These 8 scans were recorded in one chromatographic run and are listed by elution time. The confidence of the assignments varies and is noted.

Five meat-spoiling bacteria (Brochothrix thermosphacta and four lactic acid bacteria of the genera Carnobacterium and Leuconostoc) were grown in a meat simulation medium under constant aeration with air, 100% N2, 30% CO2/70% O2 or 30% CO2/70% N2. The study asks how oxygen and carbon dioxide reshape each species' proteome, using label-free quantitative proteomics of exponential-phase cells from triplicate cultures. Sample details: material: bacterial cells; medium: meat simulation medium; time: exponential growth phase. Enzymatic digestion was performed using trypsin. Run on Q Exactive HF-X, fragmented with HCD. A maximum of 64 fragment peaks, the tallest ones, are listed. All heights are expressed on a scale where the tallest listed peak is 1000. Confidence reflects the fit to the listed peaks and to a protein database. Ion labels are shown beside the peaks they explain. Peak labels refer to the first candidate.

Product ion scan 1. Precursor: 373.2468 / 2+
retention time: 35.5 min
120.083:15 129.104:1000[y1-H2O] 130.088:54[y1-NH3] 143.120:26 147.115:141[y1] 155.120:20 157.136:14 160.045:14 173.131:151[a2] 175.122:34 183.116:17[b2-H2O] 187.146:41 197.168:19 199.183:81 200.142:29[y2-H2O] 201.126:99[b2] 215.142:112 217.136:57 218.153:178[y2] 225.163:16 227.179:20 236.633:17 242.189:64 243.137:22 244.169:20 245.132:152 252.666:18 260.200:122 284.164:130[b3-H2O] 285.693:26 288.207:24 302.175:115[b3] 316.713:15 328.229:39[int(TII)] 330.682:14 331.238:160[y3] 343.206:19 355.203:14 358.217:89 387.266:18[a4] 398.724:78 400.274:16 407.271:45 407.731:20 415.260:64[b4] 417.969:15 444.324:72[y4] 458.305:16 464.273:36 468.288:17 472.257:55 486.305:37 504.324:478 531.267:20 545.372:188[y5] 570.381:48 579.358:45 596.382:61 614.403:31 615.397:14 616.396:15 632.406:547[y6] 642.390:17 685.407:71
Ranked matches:
1. ISTIIAK, probability 0.90
Theoretical neutral mass: 744.4745 Da
Error: +6.0 ppm
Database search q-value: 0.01

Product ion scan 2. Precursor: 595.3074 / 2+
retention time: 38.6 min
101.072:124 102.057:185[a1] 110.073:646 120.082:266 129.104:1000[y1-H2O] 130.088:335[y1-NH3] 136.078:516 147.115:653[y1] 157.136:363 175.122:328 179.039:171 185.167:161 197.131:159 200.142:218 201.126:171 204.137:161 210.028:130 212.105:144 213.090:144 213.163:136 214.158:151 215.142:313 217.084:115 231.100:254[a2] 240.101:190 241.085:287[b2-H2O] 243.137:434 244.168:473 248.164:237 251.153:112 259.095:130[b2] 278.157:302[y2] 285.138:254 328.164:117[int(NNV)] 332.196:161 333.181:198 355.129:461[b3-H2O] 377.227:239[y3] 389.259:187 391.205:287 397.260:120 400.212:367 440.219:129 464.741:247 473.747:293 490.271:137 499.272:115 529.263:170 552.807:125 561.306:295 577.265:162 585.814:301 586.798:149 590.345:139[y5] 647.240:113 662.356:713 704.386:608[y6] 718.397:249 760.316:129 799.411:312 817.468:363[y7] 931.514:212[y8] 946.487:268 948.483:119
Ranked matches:
1. EENINNVVMK, probability 0.95
Theoretical neutral mass: 1188.5809 Da
Error: +16.3 ppm
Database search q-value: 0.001
Probable co-eluting peptide: IEFHTGDTLR [z=2] - y1 175.122, b2 243.137, y5 561.306, y6 662.356, y7 799.411, y8 946.487

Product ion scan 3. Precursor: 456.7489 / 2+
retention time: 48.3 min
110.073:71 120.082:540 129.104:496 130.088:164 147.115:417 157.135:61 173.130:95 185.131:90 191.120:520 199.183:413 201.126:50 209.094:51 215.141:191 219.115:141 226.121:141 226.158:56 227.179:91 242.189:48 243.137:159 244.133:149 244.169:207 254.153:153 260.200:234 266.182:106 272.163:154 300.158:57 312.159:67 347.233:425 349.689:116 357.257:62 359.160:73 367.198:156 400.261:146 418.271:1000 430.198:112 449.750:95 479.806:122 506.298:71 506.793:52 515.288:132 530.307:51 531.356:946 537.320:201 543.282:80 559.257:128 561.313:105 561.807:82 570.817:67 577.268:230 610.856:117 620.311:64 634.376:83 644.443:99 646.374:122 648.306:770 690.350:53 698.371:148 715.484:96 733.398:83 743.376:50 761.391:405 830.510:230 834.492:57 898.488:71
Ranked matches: no confident match

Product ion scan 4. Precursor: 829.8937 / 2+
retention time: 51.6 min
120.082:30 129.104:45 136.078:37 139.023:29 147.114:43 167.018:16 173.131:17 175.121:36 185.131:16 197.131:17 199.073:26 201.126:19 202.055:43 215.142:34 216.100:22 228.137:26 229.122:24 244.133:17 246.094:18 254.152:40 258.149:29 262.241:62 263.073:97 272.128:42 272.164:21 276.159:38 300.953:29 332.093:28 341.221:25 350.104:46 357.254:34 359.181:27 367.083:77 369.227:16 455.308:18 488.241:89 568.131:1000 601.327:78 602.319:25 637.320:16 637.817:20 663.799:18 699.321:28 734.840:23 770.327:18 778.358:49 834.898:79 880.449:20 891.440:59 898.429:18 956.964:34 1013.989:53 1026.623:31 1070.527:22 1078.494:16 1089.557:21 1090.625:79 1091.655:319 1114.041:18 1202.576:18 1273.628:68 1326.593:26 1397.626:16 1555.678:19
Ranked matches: no reliable match

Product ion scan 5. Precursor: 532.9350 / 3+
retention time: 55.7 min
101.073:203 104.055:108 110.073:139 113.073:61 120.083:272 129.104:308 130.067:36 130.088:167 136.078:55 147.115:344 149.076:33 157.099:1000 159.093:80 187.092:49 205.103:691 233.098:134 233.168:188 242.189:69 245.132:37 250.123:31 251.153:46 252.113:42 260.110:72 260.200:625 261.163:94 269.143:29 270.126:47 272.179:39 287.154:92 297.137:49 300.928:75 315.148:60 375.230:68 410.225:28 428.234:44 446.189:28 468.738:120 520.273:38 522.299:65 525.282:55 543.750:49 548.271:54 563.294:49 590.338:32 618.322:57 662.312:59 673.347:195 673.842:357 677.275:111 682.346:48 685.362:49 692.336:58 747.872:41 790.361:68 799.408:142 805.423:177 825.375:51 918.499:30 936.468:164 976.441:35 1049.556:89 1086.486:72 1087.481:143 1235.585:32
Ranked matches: unidentified

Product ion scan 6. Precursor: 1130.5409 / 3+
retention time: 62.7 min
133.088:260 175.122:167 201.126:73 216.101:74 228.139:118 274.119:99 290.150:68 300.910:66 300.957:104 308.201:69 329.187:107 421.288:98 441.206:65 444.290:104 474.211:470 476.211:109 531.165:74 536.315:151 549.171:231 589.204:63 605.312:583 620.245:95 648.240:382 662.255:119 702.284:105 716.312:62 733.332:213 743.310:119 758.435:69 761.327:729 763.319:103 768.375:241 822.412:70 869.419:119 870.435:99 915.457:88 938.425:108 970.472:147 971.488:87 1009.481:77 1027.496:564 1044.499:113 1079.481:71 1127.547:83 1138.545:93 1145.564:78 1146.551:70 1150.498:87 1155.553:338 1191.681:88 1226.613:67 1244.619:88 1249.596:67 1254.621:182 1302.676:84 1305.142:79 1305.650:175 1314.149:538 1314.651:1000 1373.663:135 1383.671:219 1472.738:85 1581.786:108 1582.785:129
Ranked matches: unassigned

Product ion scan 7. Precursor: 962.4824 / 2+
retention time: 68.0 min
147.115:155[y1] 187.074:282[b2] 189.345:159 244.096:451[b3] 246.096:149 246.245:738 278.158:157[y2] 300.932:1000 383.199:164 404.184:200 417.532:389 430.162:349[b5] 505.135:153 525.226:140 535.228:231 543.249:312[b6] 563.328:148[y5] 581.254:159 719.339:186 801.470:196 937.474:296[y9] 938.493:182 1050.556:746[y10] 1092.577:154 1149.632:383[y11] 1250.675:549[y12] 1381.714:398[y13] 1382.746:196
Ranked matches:
1. DAGADLMTVIDSATIATMK, probability 0.99
Theoretical neutral mass: 1922.9329 Da
Error: +9.0 ppm
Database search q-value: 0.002

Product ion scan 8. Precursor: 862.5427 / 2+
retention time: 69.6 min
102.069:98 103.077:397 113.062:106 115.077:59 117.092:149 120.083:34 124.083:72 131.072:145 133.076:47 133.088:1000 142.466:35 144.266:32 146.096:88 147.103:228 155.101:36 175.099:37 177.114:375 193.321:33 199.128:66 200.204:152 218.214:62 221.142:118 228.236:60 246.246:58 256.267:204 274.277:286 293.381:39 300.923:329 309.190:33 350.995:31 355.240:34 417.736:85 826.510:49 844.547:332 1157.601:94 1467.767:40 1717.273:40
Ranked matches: no peptide assigned